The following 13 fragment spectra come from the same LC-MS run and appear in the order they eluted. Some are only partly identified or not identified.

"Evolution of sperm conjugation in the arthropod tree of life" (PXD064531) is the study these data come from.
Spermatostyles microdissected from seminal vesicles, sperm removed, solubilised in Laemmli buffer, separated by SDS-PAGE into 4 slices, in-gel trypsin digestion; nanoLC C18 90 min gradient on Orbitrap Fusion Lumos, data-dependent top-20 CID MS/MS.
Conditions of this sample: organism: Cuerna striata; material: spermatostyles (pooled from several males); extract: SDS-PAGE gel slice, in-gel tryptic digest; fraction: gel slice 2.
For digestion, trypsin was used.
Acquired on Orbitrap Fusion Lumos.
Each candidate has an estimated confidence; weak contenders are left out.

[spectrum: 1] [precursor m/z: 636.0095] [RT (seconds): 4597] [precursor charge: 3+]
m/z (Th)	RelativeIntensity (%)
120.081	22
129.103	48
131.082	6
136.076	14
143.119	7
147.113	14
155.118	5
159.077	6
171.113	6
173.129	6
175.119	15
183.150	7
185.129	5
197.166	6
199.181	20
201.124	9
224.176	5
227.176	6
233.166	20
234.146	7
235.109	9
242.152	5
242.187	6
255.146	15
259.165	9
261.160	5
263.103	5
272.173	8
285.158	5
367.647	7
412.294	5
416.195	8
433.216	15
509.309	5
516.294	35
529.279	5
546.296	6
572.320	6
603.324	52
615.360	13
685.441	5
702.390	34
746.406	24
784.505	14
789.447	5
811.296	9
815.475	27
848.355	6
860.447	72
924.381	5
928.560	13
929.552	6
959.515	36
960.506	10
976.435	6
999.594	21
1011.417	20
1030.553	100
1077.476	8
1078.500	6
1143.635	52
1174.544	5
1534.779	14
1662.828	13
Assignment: ILQQDN[+0.9840]GHALLVGIGGSGR, probability 85% or anything else, probability 15%
PTMs: deamidation on N6 | Elemental formula: C81H136N26O27 | Measured neutral mass: 1905.007 Da
Peak annotations: [(175.119, "y1"), (199.181, "a2"), (227.176, "b2"), (285.158, "int. GIGG"), (433.216, "y5"), (529.279, "y6-NH3"), (546.296, "y6"), (603.324, "y7"), (702.390, "y8"), (815.475, "y9"), (928.560, "y10"), (999.594, "y11"), (1662.828, "y17-NH3")]

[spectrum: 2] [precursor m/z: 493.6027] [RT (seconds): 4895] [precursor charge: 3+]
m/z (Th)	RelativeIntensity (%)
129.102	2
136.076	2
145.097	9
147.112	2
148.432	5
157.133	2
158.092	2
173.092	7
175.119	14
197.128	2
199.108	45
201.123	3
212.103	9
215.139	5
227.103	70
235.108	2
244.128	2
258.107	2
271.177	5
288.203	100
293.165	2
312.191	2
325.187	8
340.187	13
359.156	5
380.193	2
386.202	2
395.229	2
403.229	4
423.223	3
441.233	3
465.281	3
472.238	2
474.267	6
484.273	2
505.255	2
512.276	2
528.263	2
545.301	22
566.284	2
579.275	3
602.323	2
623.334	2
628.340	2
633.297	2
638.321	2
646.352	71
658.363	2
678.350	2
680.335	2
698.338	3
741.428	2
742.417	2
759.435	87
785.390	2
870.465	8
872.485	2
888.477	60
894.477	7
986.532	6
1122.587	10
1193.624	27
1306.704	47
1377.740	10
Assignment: TALAIDTIINQQR plus a sodium ion in place of a proton (+21.982 Da), site not determined, probability 90%
Measured neutral mass: 1477.786 Da
Peak annotations: [(145.097, "a2"), (158.092, "y1-NH3"), (173.092, "b2"), (175.119, "y1"), (505.255, "y8^2"), (658.363, "y5"), (1122.587, "y9"), (1193.624, "y10"), (1306.704, "y11"), (1377.740, "y12")]

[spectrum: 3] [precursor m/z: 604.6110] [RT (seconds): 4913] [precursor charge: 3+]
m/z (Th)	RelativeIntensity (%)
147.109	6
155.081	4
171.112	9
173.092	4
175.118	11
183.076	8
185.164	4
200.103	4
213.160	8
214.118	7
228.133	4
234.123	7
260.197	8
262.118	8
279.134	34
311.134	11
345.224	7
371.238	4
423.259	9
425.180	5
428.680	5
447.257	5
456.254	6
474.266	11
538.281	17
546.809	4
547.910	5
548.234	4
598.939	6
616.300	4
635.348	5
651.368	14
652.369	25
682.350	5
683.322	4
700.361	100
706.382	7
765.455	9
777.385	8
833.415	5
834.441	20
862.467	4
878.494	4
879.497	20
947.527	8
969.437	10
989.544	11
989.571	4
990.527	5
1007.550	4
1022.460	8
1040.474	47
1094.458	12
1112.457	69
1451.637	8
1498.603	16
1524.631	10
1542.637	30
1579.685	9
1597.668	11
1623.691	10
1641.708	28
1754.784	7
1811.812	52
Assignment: GLVC[+57.0215]ETSVLDPEEGIR and a calcium ion in place of two protons (+37.947 Da), position not fixed by the fragments, probability 90%
Measured neutral mass: 1810.811 Da
Peak annotations: [(171.112, "b2"), (175.118, "y1"), (345.224, "y3"), (456.254, "y4-H2O"), (474.266, "y4"), (547.910, "y14^3"), (598.939, "p-NH3^3"), (682.350, "y6-H2O"), (700.361, "y6"), (1112.457, "b10"), (1542.637, "y13"), (1623.691, "y14-H2O"), (1641.708, "y14"), (1754.784, "y15"), (1811.812, "p")]

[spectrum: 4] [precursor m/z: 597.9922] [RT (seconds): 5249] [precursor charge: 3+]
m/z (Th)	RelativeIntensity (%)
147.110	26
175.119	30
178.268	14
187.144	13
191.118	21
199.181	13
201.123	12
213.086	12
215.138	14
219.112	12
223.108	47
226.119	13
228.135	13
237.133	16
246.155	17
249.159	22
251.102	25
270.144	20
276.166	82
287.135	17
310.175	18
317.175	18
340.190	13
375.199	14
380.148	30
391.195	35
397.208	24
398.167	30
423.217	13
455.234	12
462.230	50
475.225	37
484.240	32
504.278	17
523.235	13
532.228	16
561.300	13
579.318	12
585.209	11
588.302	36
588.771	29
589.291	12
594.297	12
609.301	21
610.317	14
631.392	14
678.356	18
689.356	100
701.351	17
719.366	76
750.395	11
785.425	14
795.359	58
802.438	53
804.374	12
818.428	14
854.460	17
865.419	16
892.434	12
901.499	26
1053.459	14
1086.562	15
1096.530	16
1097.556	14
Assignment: LYNLALGGTAVGTGLN[+0.9840]TR, probability 80% or anything else, probability 20%
Measured neutral mass: 1790.955 Da
Peak annotations: [(175.119, "y1"), (228.135, "int. LGG"), (249.159, "a2"), (276.166, "y2"), (287.135, "int. GGTA"), (391.195, "b3"), (462.230, "int. YNLA"), (504.278, "b4"), (561.300, "y5"), (701.351, "y7-H2O"), (719.366, "y7"), (785.425, "b8-NH3"), (802.438, "b8"), (818.428, "y8"), (1086.562, "y12-H2O")]

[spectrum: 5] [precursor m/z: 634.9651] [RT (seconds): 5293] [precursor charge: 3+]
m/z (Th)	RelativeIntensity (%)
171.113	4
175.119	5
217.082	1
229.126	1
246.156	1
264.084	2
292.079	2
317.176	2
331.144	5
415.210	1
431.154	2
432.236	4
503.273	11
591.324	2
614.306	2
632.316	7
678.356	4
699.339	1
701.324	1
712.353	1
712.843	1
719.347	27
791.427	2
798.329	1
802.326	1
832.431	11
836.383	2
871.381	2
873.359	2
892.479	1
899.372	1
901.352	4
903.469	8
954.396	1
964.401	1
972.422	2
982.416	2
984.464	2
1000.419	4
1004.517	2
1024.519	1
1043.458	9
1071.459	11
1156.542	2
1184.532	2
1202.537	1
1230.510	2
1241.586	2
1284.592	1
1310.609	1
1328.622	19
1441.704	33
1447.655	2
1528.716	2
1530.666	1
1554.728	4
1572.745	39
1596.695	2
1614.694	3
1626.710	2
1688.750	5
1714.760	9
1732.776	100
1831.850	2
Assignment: no peptide assigned
Measured neutral mass: 1901.873 Da

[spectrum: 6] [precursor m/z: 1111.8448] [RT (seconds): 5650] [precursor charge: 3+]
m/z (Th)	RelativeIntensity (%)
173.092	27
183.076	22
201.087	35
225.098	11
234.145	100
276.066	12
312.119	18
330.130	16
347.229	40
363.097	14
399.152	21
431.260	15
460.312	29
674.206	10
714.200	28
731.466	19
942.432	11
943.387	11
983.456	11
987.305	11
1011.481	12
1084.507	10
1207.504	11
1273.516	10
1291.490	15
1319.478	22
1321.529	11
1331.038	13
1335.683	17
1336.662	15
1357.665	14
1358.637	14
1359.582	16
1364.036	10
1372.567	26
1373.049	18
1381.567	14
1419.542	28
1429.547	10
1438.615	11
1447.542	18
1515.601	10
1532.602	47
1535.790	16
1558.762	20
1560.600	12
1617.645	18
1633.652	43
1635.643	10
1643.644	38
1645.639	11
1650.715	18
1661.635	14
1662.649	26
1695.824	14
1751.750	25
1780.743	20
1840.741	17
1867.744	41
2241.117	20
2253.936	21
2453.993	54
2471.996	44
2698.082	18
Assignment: EAESC[+57.0215]DC[+57.0215]LQGFQLTHSLGGGTGSGMGTLLISK and a sodium ion in place of a proton (+21.982 Da), position not fixed by the fragments, probability 45% or EAESC[+57.0215]DC[+57.0215]IQGFQLTHSLGGGTGSGMGTLLISK + a sodium ion in place of a proton (+21.982 Da) (site open), probability 45%
Measured neutral mass: 3332.513 Da
Peak annotations, assuming the first: [(173.092, "a2"), (183.076, "b2-H2O"), (201.087, "b2"), (225.098, "int. HS"), (234.145, "y2"), (312.119, "b3-H2O"), (330.130, "b3"), (347.229, "y3"), (399.152, "b4-H2O"), (460.312, "y4"), (714.200, "b6"), (731.466, "y7"), (943.387, "b16^2"), (987.305, "b8"), (1319.478, "b11"), (1321.529, "b26-H2O^2"), (1335.683, "y15"), (1372.567, "b27-NH3^2"), (1447.542, "b12"), (1532.602, "a13"), (1535.790, "y17"), (1560.600, "b13"), (1633.652, "a14"), (1643.644, "b14-H2O"), (1661.635, "b14"), (1662.649, "b14 iso1"), (1867.744, "b16-H2O"), (2253.936, "b21-NH3"), (2453.993, "b24-H2O"), (2471.996, "b24")]

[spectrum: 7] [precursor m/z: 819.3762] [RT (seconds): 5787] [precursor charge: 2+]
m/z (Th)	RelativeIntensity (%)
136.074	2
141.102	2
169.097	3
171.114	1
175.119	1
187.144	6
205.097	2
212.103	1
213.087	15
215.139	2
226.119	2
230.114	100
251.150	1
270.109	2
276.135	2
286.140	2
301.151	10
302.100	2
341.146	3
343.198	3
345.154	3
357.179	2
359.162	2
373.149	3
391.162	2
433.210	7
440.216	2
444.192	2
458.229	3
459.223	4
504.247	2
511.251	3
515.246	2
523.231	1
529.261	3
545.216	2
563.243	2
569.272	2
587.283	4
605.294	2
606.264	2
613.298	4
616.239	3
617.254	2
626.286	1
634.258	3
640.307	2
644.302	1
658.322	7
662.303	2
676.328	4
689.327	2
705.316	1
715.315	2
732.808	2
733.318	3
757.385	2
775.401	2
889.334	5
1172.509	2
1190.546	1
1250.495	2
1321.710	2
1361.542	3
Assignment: FGLDATAVGDEGGFAPN, probability 99%
PTMs: none | Elemental formula: C72H104N18O26 | Measured neutral mass: 1636.738 Da
Peak annotations: [(141.102, "int. AP-CO"), (169.097, "int. AP"), (171.114, "int. GL"), (205.097, "b2"), (212.103, "y2-H2O"), (213.087, "y2-NH3"), (230.114, "y2"), (276.135, "int. GFA"), (286.140, "int. GLD"), (301.151, "y3"), (302.100, "int. GDE"), (343.198, "int. ATAV"), (357.179, "int. GLDA"), (391.162, "int. EGGF"), (433.210, "b4"), (504.247, "b5"), (587.283, "b6-H2O"), (605.294, "b6"), (658.322, "b7-H2O"), (676.328, "b7"), (757.385, "b8-H2O"), (775.401, "b8"), (1190.546, "b13")]

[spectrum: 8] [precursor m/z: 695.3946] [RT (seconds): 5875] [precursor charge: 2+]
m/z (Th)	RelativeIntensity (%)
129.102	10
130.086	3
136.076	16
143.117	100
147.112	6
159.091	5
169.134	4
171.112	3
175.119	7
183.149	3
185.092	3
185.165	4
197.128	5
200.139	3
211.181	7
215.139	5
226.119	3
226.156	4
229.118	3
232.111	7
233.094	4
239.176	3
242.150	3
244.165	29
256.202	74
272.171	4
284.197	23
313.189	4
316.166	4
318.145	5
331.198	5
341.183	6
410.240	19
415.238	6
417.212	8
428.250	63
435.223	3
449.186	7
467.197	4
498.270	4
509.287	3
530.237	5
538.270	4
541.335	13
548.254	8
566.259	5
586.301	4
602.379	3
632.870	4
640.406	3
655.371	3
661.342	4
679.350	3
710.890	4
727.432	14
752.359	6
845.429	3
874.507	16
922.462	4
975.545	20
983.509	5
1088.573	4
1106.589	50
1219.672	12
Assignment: [+57.0215]-IIMTFSVIPSPK, probability 80% or anything else, probability 20%
Measured neutral mass: 1388.775 Da
Peak annotations: [(129.102, "y1-H2O"), (130.086, "y1-NH3"), (143.117, "a1"), (147.112, "y1"), (171.112, "b1"), (185.092, "int. PS"), (226.156, "y2-H2O"), (233.094, "int. MT"), (244.165, "y2"), (256.202, "a2"), (284.197, "b2"), (313.189, "y3-H2O"), (331.198, "y3"), (410.240, "y4-H2O"), (415.238, "b3"), (428.250, "y4"), (435.223, "int. TFSV"), (467.197, "int. MTFS"), (498.270, "b4-H2O"), (541.335, "y5"), (640.406, "y6"), (727.432, "y7"), (874.507, "y8"), (975.545, "y9"), (1088.573, "y10-H2O"), (1106.589, "y10"), (1219.672, "y11")]

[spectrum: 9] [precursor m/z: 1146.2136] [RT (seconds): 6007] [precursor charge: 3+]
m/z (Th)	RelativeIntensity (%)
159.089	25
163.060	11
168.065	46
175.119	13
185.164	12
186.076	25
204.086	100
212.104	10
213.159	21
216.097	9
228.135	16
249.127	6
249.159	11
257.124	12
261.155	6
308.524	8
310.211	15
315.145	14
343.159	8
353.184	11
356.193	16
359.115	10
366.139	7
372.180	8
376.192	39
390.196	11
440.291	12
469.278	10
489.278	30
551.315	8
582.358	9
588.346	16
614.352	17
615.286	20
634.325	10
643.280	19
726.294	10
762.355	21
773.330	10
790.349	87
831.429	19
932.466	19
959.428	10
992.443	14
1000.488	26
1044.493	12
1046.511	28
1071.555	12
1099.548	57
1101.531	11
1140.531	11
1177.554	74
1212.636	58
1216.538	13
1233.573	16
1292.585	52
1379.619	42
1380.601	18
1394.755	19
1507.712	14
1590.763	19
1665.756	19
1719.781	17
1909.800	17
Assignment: LYNDHFPLVIWQTGSGTQSN[+0.9840]MNTNEVISNR, probability 99%
PTMs: deamidation on N20 | Elemental formula: C149H226N42O50S | Measured neutral mass: 3435.619 Da
Peak annotations: [(175.119, "y1"), (185.164, "int. LV-CO"), (213.159, "int. LV"), (216.097, "int. QS"), (249.159, "a2"), (310.211, "int. PLV"), (315.145, "int. WQ"), (343.159, "int. NEV"), (376.192, "y3"), (489.278, "y4"), (588.346, "y5"), (615.286, "a5"), (643.280, "b5"), (762.355, "a6"), (773.330, "b6-NH3"), (790.349, "b6"), (831.429, "y7"), (932.466, "y8"), (1000.488, "b8"), (1046.511, "y9"), (1071.555, "a9"), (1099.548, "b9"), (1140.531, "p-NH3^3"), (1177.554, "y10"), (1212.636, "b10"), (1292.585, "y11"), (1379.619, "y12"), (1665.756, "y15")]

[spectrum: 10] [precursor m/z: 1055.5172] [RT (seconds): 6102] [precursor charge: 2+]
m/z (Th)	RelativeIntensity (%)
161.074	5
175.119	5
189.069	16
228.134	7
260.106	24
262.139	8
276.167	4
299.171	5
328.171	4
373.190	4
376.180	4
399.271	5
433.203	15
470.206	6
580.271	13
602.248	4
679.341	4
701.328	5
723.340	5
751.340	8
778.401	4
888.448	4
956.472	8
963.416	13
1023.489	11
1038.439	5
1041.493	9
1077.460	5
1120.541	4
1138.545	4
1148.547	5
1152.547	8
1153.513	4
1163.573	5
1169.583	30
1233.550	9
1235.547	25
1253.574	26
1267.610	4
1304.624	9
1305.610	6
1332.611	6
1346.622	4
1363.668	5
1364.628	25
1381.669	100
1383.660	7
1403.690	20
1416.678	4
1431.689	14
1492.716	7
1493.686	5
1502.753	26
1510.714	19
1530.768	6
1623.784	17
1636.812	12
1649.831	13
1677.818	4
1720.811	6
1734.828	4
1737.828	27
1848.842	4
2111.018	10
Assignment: GMALNLEPDNVGVVVFGNDK with a sodium ion in place of a proton (+21.982 Da); the site is not settled, probability 90%
Measured neutral mass: 2109.020 Da
Peak annotations: [(161.074, "a2"), (189.069, "b2"), (228.134, "int. LN"), (260.106, "b3"), (262.139, "y2"), (299.171, "int. ALN"), (373.190, "b4"), (376.180, "y3"), (433.203, "y4"), (470.206, "b5-NH3"), (580.271, "y5"), (679.341, "y6"), (778.401, "y7"), (963.416, "b9"), (1077.460, "b10"), (1233.550, "b12"), (1267.610, "y12-NH3"), (1304.624, "a13"), (1332.611, "b13"), (1363.668, "y13-H2O"), (1364.628, "y13-NH3"), (1381.669, "y13"), (1403.690, "a14"), (1431.689, "b14"), (1492.716, "y14-H2O"), (1493.686, "y14-NH3"), (1502.753, "a15"), (1510.714, "y14"), (1530.768, "b15"), (1623.784, "y15"), (1649.831, "a16"), (1677.818, "b16"), (1720.811, "y16-NH3"), (1734.828, "b17"), (1737.828, "y16")]

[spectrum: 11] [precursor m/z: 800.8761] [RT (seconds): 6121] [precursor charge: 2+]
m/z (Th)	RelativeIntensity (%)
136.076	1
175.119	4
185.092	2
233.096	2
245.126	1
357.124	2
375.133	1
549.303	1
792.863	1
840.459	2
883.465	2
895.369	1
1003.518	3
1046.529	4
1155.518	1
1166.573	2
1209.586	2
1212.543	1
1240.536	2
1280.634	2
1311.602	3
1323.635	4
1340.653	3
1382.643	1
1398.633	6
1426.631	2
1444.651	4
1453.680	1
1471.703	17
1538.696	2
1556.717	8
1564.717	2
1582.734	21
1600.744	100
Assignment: not identified
Measured neutral mass: 1599.738 Da

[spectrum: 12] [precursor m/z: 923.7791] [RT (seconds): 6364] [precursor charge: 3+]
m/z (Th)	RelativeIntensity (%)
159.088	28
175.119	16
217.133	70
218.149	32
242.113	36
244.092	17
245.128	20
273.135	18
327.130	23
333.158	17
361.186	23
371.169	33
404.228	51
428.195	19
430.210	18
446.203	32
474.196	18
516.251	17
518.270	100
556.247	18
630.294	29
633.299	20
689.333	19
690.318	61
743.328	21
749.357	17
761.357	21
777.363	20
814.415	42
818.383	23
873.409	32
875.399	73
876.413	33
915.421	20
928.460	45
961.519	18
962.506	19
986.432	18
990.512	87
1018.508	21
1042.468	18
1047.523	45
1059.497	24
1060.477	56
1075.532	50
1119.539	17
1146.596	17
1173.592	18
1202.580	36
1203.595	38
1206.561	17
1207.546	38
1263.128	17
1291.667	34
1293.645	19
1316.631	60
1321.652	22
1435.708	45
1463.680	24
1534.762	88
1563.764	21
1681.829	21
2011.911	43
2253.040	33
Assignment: SGPFGQIFRPDNFVFGQGGAGN[+0.9840]NWAK, probability 90% or SGPFGQIFRPDNFVFGQGGAGNN[+0.9840]WAK, probability 10%
PTMs: deamidation on N22 | Elemental formula: C127H177N35O36 | Measured neutral mass: 2768.315 Da
Peak annotations, assuming the first: [(217.133, "int. PF-CO"), (218.149, "y2"), (242.113, "b3"), (244.092, "int. AGN[+0.9840]"), (245.128, "int. PF"), (327.130, "int. PDN"), (361.186, "int. NFV"), (371.169, "b4-H2O"), (404.228, "y3"), (428.195, "b5-H2O"), (430.210, "int. PFGQ"), (446.203, "b5"), (474.196, "int. PDNF"), (516.251, "int. FRPD"), (518.270, "y4"), (556.247, "b6-H2O"), (633.299, "y5"), (690.318, "y6"), (761.357, "y7"), (818.383, "y8"), (875.399, "y9"), (986.432, "y10-NH3"), (990.512, "b9"), (1060.477, "y11"), (1207.546, "y12"), (1316.631, "b12")]

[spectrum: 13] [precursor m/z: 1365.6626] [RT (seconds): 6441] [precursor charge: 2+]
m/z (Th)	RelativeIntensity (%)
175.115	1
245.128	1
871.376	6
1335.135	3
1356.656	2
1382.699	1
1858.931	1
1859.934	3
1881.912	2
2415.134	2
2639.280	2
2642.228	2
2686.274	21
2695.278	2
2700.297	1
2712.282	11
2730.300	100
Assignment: LTTPTYGDLNHLVSATMSGVTTC[+57.0215]LR with a sodium ion in place of a proton (+21.982 Da) (unlocalised), probability 40% or anything else, probability 60%
Measured neutral mass: 2729.311 Da
Peak annotations: [(871.376, "b8"), (1356.656, "p-H2O^2"), (1382.699, "y13"), (1859.934, "y17"), (2415.134, "y22")]